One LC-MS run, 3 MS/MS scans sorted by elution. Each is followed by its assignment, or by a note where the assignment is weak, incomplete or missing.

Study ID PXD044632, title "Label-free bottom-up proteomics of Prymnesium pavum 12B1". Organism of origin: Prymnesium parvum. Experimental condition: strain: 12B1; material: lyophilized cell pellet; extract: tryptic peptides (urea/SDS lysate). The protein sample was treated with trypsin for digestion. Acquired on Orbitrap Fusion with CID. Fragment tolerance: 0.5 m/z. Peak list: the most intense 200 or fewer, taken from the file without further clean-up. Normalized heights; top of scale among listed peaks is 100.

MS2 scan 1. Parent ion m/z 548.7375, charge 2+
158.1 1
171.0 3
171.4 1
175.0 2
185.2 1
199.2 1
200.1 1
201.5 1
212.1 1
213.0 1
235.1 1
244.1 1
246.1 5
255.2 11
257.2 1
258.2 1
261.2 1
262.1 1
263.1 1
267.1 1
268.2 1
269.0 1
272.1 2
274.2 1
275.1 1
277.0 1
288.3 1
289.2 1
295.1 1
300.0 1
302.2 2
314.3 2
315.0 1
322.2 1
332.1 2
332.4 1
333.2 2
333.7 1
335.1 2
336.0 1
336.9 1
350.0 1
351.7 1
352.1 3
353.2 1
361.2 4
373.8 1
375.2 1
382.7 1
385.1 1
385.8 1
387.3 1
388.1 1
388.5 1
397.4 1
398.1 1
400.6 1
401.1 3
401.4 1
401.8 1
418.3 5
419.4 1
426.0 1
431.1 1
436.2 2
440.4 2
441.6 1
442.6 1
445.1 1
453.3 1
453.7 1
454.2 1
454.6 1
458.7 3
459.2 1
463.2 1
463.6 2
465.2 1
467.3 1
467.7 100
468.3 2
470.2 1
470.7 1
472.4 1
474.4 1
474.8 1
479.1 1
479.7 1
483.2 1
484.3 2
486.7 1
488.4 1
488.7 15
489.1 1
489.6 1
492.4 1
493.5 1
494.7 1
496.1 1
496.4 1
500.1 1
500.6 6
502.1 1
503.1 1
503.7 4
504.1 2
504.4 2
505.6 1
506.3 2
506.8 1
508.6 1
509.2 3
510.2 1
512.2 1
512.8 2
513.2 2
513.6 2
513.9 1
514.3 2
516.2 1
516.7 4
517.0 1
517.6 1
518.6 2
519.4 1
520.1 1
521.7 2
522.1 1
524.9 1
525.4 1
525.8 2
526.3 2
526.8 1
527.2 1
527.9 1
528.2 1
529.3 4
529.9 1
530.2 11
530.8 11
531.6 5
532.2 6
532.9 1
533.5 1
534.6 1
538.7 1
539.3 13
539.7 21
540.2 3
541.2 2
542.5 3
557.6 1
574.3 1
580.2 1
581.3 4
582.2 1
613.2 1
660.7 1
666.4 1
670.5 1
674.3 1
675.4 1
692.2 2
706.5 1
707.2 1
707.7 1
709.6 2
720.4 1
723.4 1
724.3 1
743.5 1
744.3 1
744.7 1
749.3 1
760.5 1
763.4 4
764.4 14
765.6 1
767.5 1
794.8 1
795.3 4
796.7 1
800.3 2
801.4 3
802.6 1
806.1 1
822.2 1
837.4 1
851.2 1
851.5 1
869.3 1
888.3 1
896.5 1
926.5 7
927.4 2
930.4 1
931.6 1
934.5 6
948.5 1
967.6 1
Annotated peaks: no assignments
Matches: unknown

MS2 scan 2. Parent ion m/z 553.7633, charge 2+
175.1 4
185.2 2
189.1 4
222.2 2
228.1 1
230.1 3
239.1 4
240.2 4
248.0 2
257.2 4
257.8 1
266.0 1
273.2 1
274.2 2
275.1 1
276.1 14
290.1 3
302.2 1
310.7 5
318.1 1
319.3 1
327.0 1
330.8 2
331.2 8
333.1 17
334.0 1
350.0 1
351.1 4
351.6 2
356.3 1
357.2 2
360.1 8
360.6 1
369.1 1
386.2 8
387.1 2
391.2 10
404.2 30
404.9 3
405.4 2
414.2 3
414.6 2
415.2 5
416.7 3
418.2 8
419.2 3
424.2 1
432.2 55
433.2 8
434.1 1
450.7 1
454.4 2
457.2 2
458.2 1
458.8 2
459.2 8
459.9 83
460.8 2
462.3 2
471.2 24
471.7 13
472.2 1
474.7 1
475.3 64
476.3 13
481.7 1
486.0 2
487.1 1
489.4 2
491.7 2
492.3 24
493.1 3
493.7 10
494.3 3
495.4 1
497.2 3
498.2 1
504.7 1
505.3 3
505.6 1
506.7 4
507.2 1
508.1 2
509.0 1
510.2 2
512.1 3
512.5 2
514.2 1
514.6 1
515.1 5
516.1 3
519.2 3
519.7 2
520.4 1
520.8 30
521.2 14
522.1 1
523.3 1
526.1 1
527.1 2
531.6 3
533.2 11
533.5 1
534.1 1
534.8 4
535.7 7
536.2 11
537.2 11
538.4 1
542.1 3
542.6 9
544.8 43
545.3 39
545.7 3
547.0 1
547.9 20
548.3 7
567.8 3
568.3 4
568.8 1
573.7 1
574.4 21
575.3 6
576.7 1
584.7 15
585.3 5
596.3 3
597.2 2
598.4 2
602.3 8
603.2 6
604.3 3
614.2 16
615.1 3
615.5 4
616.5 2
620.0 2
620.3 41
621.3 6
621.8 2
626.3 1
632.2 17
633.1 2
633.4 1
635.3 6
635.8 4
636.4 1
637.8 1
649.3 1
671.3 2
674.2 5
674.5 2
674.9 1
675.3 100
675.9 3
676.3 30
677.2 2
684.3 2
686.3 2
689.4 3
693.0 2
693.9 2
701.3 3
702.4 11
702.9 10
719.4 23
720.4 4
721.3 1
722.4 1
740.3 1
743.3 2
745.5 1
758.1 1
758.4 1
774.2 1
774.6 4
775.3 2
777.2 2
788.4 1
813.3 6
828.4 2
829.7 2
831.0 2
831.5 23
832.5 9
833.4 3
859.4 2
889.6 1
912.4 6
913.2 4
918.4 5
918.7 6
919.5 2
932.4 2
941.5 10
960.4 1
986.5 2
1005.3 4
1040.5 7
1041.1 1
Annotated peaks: no assignments
Matches: unknown

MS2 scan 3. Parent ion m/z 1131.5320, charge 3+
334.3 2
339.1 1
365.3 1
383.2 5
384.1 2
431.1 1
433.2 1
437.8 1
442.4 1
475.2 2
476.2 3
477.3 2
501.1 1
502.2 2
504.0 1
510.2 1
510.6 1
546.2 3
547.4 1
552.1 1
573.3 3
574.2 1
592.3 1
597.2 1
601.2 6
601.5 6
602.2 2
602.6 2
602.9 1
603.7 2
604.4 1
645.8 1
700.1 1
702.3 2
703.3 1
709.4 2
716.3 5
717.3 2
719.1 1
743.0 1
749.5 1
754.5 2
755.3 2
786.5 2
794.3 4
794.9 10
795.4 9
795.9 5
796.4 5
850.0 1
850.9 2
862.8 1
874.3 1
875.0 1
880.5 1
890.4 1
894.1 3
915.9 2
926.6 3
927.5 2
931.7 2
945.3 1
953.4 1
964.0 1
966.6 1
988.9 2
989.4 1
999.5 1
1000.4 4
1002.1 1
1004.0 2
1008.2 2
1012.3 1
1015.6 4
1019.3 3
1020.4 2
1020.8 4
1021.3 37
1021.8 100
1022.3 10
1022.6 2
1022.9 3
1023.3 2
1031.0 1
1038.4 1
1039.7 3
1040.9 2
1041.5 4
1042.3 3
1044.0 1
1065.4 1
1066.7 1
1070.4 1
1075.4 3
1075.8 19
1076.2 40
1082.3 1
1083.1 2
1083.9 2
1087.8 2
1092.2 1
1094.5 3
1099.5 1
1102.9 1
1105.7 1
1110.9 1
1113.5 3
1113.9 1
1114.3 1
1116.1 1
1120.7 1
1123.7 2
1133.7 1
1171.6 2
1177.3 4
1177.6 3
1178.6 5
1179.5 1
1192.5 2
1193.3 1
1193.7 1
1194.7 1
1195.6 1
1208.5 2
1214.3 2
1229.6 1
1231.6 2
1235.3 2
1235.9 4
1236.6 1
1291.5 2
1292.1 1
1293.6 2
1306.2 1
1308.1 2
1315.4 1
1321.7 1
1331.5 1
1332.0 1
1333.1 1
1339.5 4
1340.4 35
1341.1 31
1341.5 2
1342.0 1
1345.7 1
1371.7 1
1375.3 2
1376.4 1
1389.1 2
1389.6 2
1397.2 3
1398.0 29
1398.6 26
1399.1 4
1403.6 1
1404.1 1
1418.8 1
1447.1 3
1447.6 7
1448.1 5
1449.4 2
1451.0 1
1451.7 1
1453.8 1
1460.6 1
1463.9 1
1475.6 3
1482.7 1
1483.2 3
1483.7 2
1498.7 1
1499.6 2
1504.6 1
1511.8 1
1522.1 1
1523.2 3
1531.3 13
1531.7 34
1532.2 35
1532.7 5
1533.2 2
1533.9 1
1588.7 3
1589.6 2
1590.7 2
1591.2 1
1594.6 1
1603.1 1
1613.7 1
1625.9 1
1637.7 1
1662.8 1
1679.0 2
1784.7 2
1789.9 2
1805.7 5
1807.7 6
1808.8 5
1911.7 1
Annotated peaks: no assignments
Matches: none found